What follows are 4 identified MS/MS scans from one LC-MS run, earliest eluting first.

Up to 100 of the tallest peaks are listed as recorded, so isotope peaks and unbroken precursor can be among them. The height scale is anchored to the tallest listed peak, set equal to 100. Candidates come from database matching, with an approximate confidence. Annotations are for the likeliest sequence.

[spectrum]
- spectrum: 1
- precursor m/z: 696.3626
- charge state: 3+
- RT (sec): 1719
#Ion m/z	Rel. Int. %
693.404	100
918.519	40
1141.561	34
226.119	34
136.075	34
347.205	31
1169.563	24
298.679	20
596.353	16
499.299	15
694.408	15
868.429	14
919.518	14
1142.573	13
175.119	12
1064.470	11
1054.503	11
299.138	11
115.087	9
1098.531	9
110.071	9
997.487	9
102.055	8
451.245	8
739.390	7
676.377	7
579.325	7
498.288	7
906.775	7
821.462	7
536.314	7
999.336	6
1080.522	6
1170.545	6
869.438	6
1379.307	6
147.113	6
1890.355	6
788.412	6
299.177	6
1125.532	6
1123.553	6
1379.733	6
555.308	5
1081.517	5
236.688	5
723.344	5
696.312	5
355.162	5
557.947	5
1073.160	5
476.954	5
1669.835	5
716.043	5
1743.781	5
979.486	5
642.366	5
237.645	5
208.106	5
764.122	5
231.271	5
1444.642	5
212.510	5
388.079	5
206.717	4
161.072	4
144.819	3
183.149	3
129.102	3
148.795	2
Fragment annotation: y(1) +R (175.119), y(5) (499.299), y(6) +P (596.353), y(6)++ (298.679), y(7) +P (693.404), y(7)++ (347.205), y(8) +Q (821.462), y(9) +P (918.519), b(4) (498.288), b(5) +G (555.308), b(7) +PS (739.390), b(8) +E (868.429), b(9) +E (997.487), b(10) +T (1098.531), b(11) +A (1169.563), y(6)-NH3 (579.325), y(7)-NH3 (676.377), y(9)-NH3++ (451.245), b(10)-H2O (1080.522), a(11) (1141.561), PQ internal (226.119), imm. E (102.055), y(7) isotope (694.408), b(8) isotope (869.438), y(9) isotope (919.518), b(10)-H2O isotope (1081.517), a(11) isotope (1142.573)
Top candidate: RPMLGPSEETAPQPPPAGVR, 99%
Error: +1.4 ppm
Bond coverage: 12 of 19

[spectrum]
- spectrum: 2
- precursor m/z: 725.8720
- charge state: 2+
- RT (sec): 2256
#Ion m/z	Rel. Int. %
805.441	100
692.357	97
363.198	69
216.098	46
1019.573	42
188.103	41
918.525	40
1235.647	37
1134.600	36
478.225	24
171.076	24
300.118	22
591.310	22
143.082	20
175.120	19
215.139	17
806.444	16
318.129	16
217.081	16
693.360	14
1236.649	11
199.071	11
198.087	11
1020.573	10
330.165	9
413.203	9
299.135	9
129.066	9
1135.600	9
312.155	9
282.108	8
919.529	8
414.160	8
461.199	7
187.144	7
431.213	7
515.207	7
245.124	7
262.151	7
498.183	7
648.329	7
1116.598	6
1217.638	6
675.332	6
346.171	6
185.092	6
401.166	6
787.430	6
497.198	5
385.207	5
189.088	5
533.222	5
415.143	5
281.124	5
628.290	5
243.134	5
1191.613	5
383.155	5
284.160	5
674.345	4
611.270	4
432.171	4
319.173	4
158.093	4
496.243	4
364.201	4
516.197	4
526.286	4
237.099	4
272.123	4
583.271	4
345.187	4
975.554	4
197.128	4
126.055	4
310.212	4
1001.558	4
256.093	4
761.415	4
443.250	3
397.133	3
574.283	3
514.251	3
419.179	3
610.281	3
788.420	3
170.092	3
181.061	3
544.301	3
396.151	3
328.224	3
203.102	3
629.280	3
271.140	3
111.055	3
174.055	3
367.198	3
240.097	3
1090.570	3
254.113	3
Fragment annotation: y(1) +R (175.120), y(2) +S (262.151), y(3) +T (363.198), y(4) +D (478.225), y(5) +L (591.310), y(6) +T (692.357), y(7) +I (805.441), y(8) +L (918.525), y(9) +T (1019.573), y(10) +D (1134.600), y(11) +T (1235.647), b(2) +NT (216.098), b(4) +TD (432.171), b(5) +T (533.222), y(1)-NH3 (158.093), y(2)-NH3 (245.124), y(3)-H2O (345.187), y(3)-NH3 (346.171), y(4)-NH3 (461.199), y(5)-NH3 (574.283), y(6)-H2O (674.345), y(6)-NH3 (675.332), y(7)-H2O (787.430), y(7)-NH3 (788.420), y(9)-H2O (1001.558), y(10)-H2O (1116.598), y(11)-H2O (1217.638), b(2)-H2O (198.087), b(2)-NH3 (199.071), b(3)-H2O (299.135), b(3)-NH3 (300.118), b(4)-H2O (414.160), b(4)-NH3 (415.143), b(5)-H2O (515.207), b(5)-NH3 (516.197), b(6)-H2O (628.290), b(6)-NH3 (629.280), a(2) (188.103), TS-H2O internal (171.076), TT-H2O internal (185.092), TL-CO internal (187.144), TS internal (189.088), TL-H2O internal (197.128), TT internal (203.102), TL internal (215.139), TD internal (217.081), TLI-H2O internal (310.212), DTL-H2O internal (312.155), TTD internal (318.129), TLI internal (328.224), DTL internal (330.165), TTDT internal (419.179), TDTL internal (431.213), DTLI internal (443.250), y(3) isotope (364.201), y(6) isotope (693.360), y(7) isotope (806.444), y(8) isotope (919.529), y(9) isotope (1020.573), y(10) isotope (1135.600), y(11) isotope (1236.649)
Top candidate: NTTDTLITLDTSR, 99%
Error: -1.1 ppm
Bond coverage: 11 of 12

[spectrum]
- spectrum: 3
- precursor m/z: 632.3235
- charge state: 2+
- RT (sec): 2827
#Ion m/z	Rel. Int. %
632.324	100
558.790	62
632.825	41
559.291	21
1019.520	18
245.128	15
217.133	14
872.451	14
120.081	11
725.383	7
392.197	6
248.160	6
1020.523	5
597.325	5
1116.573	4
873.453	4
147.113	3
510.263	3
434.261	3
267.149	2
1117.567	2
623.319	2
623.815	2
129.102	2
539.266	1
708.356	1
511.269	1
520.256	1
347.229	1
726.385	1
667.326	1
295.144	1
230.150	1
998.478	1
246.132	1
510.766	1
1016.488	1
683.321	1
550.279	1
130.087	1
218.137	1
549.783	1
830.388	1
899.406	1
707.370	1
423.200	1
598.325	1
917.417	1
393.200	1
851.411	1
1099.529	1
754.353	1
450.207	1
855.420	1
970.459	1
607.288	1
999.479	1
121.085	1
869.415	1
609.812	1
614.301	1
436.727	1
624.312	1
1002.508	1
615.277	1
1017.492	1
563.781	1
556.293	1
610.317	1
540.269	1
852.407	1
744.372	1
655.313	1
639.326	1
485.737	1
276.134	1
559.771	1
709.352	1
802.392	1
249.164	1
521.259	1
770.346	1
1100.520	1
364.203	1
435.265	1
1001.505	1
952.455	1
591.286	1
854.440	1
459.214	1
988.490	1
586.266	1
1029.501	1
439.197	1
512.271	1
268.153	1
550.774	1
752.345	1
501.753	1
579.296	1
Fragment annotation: y(1) +K (147.113), y(2) +T (248.160), y(3) +V (347.229), y(4) +S (434.261), y(5) +Y (597.325), y(6) +Q (725.383), y(7) +F (872.451), y(7)++ (436.727), y(8) +F (1019.520), y(8)++ (510.263), y(9) +P (1116.573), y(9)++ (558.790), b(2) +FP (245.128), b(3) +F (392.197), b(4) +F (539.266), b(5) +Q (667.326), b(6) +Y (830.388), b(7) +S (917.417), b(8) +V (1016.488), y(1)-H2O (129.102), y(1)-NH3 (130.087), y(2)-H2O (230.150), y(6)-H2O (707.370), y(6)-NH3 (708.356), y(7)-H2O (854.440), y(7)-NH3 (855.420), y(8)-H2O (1001.505), y(8)-NH3++ (501.753), y(9)-H2O++ (549.783), y(9)-NH3++ (550.279), b(7)-H2O (899.406), b(8)-H2O (998.478), b(9)-H2O (1099.529), a(2) (217.133), a(3) (364.203), a(4) (511.269), a(5) (639.326), a(6) (802.392), a(8) (988.490), precursor-H2O++ (623.319), precursor++ (632.324), FF-CO internal (267.149), FQ internal (276.134), FF internal (295.144), FFQ internal (423.200), FQY internal (439.197), PFFQ internal (520.256), FFQY internal (586.266), PFFQY internal (683.321), PFFQYS internal (770.346), imm. F (120.081), imm. F isotope (121.085), a(2) isotope (218.137), b(2) isotope (246.132), y(2) isotope (249.164), FF-CO internal isotope (268.153), b(3) isotope (393.200), y(4) isotope (435.265), y(8)++ isotope (510.766), a(4) isotope (512.271), PFFQ internal isotope (521.259), b(4) isotope (540.269), y(9)++ isotope (559.291), y(5) isotope (598.325), precursor-H2O++ isotope (623.815), precursor-H2O++ 2nd isotope (624.312), precursor++ isotope (632.825), y(6) isotope (726.385), y(7) isotope (873.453), b(8)-H2O isotope (999.479), b(8) isotope (1017.492), y(8) isotope (1020.523), y(9) isotope (1117.567)
Top candidate: FPFFQYSVTK, 99%
Error: -0.9 ppm
Bond coverage: 9 of 9

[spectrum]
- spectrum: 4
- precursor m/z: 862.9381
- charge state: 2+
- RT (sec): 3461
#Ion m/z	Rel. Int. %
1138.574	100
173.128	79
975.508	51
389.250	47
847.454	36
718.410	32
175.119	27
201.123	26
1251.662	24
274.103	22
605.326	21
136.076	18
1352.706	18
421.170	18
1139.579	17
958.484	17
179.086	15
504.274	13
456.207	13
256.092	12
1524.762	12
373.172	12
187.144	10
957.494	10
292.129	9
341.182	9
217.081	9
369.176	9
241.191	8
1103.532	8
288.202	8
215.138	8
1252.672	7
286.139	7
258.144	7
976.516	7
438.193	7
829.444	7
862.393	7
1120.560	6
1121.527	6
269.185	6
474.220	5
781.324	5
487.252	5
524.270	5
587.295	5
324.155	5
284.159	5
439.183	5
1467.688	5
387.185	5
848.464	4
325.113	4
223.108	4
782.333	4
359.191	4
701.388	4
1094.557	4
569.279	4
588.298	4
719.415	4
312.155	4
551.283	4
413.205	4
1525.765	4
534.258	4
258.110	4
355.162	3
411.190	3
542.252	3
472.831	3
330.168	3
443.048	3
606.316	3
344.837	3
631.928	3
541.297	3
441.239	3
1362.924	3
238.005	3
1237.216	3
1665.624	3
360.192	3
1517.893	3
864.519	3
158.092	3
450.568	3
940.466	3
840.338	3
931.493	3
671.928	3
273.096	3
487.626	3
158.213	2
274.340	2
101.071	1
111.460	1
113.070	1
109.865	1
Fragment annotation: y(1) +R (175.119), y(2) +L (288.202), y(3) +T (389.250), y(4) +D (504.274), y(5) +T (605.326), y(6) +L (718.410), y(7) +E (847.454), y(8) +Q (975.508), y(9) +Y (1138.574), y(10) +L (1251.662), y(11) +T (1352.706), y(13) +GD (1524.762), b(2) +SL (201.123), b(3) +G (258.144), b(4) +D (373.172), b(5) +T (474.220), b(10) (1120.560), y(1)-NH3 (158.092), y(4)-NH3 (487.252), y(6)-NH3 (701.388), y(7)-H2O (829.444), y(8)-H2O (957.494), y(8)-NH3 (958.484), b(4)-H2O (355.162), b(5)-H2O (456.207), b(10)-NH3 (1103.532), a(2) (173.128), TL-CO internal (187.144), TL internal (215.138), DT internal (217.081), GDT-H2O internal (256.092), QE internal (258.110), GDT internal (274.103), LGD internal (286.139), YQ internal (292.129), DTL-H2O internal (312.155), DTL internal (330.168), LGDT internal (387.185), YQE internal (421.170), LYQE internal (534.258), imm. Q (101.071), imm. Y (136.076), y(6) isotope (719.415), y(7) isotope (848.464), y(8) isotope (976.516), y(9) isotope (1139.579), y(10) isotope (1252.672), y(13) isotope (1525.765)
Top candidate: SLGDTLYQELTDTLR, 99%
Error: -0.7 ppm
Bond coverage: 13 of 14

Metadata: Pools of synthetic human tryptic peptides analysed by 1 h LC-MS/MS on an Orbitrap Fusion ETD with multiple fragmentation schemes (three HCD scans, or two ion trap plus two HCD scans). Sample details: run type: standard. Fragmentation: HCD. These are synthetic peptides, not a digest.